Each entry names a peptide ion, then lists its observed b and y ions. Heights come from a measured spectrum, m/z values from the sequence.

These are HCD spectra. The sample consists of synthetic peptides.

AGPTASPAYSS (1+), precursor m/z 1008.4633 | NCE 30
327.1663 8 b4
356.1452 14 y3
398.2034 6 b5
485.2354 19 b6
524.2351 100 y5
611.2672 24 y6
653.3253 10 b8
816.3887 12 b9
880.4047 6 y9

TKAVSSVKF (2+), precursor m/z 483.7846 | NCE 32
166.0863 15 y1
230.1499 49 b2
294.1812 59 y2
301.1870 21 b3
393.2496 7 y3
400.2554 12 b4
433.2607 19 y8++
480.2816 8 y4
487.2875 4 b5
567.3137 31 y5
574.3195 10 b6
666.3821 27 y6
673.3879 17 b7
737.4192 100 y7
801.4828 3 b8
865.5142 3 y8

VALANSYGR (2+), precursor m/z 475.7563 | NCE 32
171.1128 49 b2
175.1190 9 y1
232.1404 7 y2
284.1969 14 b3
355.2340 2 b4
390.7036 2 y7++
395.2037 8 y3
482.2358 20 y4
596.2787 69 y5
667.3158 100 y6
780.3999 70 y7
851.4370 33 y8

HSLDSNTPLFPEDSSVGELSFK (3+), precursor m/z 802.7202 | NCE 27
147.1128 8 y1
225.0982 2 b2
294.1812 5 y2
378.1696 9 b7++
381.2133 9 y3
426.6960 16 b8++
453.2092 4 b4
483.2380 9 b9++
494.2973 4 y4
540.2413 2 b5
556.7722 4 b10++
605.2986 1 b11++
623.3399 4 y5
647.8117 100 y12++
654.2842 8 b6
680.3614 25 y6
721.3459 28 y13++
727.3333 3 b13++
755.3318 49 b7
779.4298 9 y7
826.4143 8 y15++
866.4618 9 y8
876.9382 1 y16++
953.4938 12 y9
965.4687 73 b9
1013.4736 1 b19++
1068.5208 21 y10
1112.5371 56 b10
1197.5634 14 y11
1294.6161 98 y12
1441.6846 7 y13
1554.7687 2 y14
1651.8214 2 y15

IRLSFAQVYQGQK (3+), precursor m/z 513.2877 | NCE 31
147.1128 11 y1
270.1924 4 b2
275.1714 5 y2
309.1921 2 b5++
312.1610 8 y5++
332.1928 36 y3
344.7107 17 b6++
361.6952 3 y6++
383.2765 2 b3
408.7400 8 b7++
458.2742 3 b8++
460.2514 25 y4
470.3085 18 b4
617.3770 73 b5
623.3148 100 y5
688.4141 60 b6
722.3832 59 y6
816.4727 60 b7
850.4418 10 y7
915.5411 11 b8
921.4789 2 y8
1078.6044 1 b9

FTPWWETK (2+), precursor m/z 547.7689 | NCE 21
248.1605 2 y2
249.1234 26 b2
423.7109 100 y6++
474.2347 3 y7++
563.2824 2 y4
749.3617 2 y5
846.4145 49 y6

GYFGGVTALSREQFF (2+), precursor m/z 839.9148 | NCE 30
166.0863 13 y1
221.0921 27 b2
313.1547 20 y2
368.1605 9 b3
425.1819 7 b4
441.2133 2 y3
482.2034 10 b5
555.2905 2 b11++
581.2719 12 b6
619.8118 2 b12++
682.3195 4 b7
683.8411 4 b13++
726.3569 13 y5
753.3566 3 b8
757.3754 3 b14++
813.3890 45 y6
866.4407 2 b9
926.4730 40 y7
997.5101 42 y8
1098.5579 100 y9
1109.5739 4 b11
1197.6262 14 y10
1238.6165 6 b12
1254.6477 20 y11
1311.6692 37 y12
1366.6750 11 b13
1458.7375 3 y13

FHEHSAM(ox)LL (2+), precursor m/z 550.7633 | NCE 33
132.1019 10 y1
245.1860 15 y2
276.1217 3 b4++
285.1346 17 b2
319.6377 10 b5++
355.1562 50 b6++
392.2214 3 y3
414.1772 9 b3
428.6740 100 b7++
477.2291 1 y8++
485.2160 5 b8++
551.2361 5 b4
638.2681 7 b5
709.3052 25 b6
856.3406 36 b7
969.4247 5 b8